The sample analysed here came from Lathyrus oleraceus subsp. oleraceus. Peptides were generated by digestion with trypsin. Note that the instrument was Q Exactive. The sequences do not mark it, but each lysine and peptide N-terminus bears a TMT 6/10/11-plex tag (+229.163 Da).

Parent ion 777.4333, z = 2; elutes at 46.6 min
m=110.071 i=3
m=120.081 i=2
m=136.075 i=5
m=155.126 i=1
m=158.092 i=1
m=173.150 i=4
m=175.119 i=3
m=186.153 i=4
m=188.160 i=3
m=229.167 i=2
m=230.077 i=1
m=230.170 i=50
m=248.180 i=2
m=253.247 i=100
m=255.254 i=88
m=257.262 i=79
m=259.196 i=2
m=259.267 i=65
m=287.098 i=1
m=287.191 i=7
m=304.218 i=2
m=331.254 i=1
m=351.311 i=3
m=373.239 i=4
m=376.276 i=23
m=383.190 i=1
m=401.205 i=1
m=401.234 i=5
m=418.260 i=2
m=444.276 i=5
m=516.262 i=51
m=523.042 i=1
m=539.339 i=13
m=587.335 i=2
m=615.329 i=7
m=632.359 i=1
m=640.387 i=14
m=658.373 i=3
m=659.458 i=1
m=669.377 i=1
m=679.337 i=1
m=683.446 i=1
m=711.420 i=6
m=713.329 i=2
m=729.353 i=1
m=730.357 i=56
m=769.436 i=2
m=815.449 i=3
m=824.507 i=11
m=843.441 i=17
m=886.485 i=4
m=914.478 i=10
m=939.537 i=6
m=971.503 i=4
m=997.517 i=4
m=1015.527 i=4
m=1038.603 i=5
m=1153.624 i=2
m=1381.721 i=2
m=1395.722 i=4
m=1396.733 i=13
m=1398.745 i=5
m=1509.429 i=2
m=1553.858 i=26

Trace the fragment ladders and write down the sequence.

The neutral mass calculated from the precursor m/z 777.4333 and charge 2+ is 1552.852 Da.

y series (read from the C-terminus; start 19.018, water plus a proton):
y1 376.276: +357.258 = K(+229.16)
y2 539.339: +163.063 = Y
y3 640.387: +101.048 = T
y4 711.420: +71.033 = A
y5 824.507: +113.087 = L/I
y6 939.537: +115.030 = D
y7 1038.603: +99.066 = V
y8 1153.624: +115.021 = D
From the end of the y ladder to the whole peptide (MH+): 400.24 = maybe G + N, after taking off the terminal +229.16; order not shown

b ladder (N-terminus first), start = proton (1.007):
b1 287.191: +286.184 = G with the terminal +229.16
b2 401.234: +114.043 = N
b3 516.262: +115.028 = D
b4 615.329: +99.067 = V
b5 730.357: +115.028 = D
b6 843.441: +113.084 = L/I
b7 914.478: +71.037 = A
b8 1015.527: +101.049 = T
(MH+ - H2O) less the final b ion: 520.32 = maybe K(+229.16) + Y; order not shown

Sequence matched: GNDVDLATYK (theoretical mass 1552.850 Da). The ladders do not distinguish L from I.

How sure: 99%
Assigned peaks: immonium Y at 136.075 | intact tag at 230.170 | a1 at 259.196 | b1 at 287.191 | a2 at 373.239 | y1 at 376.276 | int(DLAT) at 401.205 | b2 at 401.234 | b3 at 516.262 | y2 at 539.339 | a4 at 587.335 | b4 at 615.329 | y3 at 640.387 | y4 at 711.420 | b5-NH3 at 713.329 | b5 at 730.357 | a6 at 815.449 | y5 at 824.507 | b6 at 843.441 | a7 at 886.485 | b7 at 914.478 | y6 at 939.537 | b8-H2O at 997.517 | b8 at 1015.527 | y7 at 1038.603 | y8 at 1153.624 | precursor at 1553.858